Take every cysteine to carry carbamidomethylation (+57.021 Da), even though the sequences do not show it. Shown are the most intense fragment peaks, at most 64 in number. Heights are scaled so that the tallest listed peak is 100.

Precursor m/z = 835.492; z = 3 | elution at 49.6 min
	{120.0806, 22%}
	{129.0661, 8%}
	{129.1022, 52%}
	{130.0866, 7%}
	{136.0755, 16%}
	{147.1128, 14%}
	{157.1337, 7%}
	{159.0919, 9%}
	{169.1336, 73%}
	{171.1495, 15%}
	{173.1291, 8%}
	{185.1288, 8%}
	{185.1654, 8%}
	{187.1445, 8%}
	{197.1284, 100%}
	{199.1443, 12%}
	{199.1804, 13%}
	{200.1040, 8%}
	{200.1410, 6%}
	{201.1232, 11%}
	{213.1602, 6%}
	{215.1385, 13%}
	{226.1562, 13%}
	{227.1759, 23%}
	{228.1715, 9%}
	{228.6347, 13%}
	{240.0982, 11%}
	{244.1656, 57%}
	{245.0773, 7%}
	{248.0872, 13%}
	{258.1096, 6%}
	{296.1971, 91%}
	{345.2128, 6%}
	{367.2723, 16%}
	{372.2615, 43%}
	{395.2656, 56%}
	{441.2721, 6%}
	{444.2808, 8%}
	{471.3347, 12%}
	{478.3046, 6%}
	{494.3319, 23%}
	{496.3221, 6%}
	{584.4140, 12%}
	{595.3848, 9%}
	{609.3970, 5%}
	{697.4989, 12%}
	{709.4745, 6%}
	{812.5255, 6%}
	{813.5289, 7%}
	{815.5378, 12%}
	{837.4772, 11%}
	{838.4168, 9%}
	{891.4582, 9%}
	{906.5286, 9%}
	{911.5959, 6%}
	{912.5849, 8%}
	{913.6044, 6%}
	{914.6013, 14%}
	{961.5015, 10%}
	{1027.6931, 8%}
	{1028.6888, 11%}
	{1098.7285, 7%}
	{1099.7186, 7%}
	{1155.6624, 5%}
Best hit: VPVVVTLESLDEQALVDILVKPK (prob. 0.99)
Modifications: none
Elemental formula: C115H198N26O35
Calculated mass: 2503.4513 Da
Backbone bonds with an ion: 13 of 22
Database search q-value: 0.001
Precursor neutral mass: 2503.454 Da
Residues whose order the peaks leave open: V1-P2, L7-L15
Assignments: 129.1022 y1-H2O, 130.0866 y1-NH3, 147.1128 y1, 157.1337 int(AL-CO), 169.1336 a2, 171.1495 int(VV-CO), 173.1291 int(VT-CO), 185.1288 int(AL), 185.1654 int(LV-CO), 187.1445 int(TL-CO), 197.1284 b2, 199.1443 int(VV), 199.1804 int(IL-CO), 200.1040 int(QA), 201.1232 int(VT), 213.1602 int(LV), 215.1385 int(TL), 226.1562 y2-H2O, 227.1759 int(IL), 228.1715 int(VK), 240.0982 int(EQ-H2O), 244.1656 y2, 245.0773 int(DE), 258.1096 int(EQ), 296.1971 b3, 367.2723 a4, 372.2615 y3, 395.2656 b4, 441.2721 int(LVDI), 471.3347 y4, 494.3319 b5, 584.4140 y5, 595.3848 b6, 609.3970 int(PVVVTL), 697.4989 y6, 812.5255 y7, 906.5286 b9-H2O, 911.5959 y8

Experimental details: The proteins had been digested by trypsin. Peptides were fragmented with HCD and the spectra were recorded on Q Exactive HF.